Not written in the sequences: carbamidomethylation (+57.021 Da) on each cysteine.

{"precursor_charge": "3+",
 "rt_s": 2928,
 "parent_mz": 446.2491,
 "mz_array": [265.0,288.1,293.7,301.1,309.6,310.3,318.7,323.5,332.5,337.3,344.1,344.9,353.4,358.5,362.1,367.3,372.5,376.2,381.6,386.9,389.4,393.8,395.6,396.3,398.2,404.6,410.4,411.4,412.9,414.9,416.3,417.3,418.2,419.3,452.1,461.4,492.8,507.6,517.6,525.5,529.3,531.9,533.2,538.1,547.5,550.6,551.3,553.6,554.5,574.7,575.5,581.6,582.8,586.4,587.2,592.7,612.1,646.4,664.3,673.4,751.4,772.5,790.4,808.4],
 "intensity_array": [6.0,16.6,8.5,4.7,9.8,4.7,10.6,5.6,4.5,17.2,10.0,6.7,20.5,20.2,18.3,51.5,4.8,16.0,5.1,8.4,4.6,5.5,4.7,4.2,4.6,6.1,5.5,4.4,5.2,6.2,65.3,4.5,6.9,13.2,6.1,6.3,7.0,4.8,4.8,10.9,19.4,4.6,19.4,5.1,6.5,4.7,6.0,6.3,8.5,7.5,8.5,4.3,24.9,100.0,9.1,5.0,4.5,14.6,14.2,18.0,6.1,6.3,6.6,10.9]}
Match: EGHINLSGLQLR
Confidence: 99%
Next best: nothing close
Elemental formula: C57H97N19O18 | Precursor error: -0.3 ppm | Order not shown by the fragments: E1-N5, L11-R12
Annotated peaks:
- 288.1: y2
- 293.7: y5 2+
- 337.3: y6 2+
- 367.3: b7-H2O 2+
- 376.2: b7 2+
- 393.8: y7 2+
- 398.2: y3-H2O
- 416.3: y3
- 417.3: y3 isotope
- 419.3: b4-H2O
- 525.5: b10 2+
- 529.3: y4
- 533.2: b5-H2O
- 551.3: b5
- 586.4: y5
- 587.2: y5 isotope
- 664.3: b6
- 673.4: y6
- 751.4: b7
- 790.4: b8-H2O
- 808.4: b8

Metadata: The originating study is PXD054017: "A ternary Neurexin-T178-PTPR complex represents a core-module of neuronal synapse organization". Organisms in this study: Mus musculus and Rattus norvegicus. Proteolytic enzyme: trypsin. Ions fragmented via CID. Expect fragment mass errors of up to 0.5 m/z.